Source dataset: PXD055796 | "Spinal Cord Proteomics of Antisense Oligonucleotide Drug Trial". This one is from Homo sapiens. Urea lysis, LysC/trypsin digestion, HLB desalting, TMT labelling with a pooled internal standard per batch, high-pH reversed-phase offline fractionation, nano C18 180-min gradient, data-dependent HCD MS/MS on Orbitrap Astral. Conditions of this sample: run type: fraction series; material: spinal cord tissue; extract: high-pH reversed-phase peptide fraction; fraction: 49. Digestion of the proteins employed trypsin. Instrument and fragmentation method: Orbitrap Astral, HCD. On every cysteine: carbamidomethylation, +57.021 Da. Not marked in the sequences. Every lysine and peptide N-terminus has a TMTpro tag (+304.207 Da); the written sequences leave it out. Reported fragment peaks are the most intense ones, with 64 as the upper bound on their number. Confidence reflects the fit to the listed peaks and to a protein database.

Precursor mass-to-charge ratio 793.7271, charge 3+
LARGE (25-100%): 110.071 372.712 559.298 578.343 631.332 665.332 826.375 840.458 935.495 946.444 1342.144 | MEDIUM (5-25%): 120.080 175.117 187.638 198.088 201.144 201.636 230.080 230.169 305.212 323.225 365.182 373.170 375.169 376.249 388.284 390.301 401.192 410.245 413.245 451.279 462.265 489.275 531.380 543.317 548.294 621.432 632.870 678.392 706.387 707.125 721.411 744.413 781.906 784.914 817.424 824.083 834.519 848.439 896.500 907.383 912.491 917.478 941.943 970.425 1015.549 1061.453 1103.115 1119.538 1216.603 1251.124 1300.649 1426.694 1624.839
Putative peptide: PDNLQGGDDLDPNYVLSSR
Confidence in the match: 85%
Other possibilities: other (confidence 15%)
PTMs: only the fixed ones
Chemical formula: C95[13C]7H160N26[15N]2O37
Monoisotopic mass: 2378.1675 Da
Error: -3.4 ppm
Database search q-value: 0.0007
Protein's organism: Homo sapiens
Neutral mass: 2378.159 Da
Fragment ions: y1 = 175.117, cleaved tag = 305.212, y4 = 462.265, y5-18 = 543.317, b3 = 631.332, y6-18 = 706.387, b4 = 744.413, y8-18 = 917.478, y8 = 935.495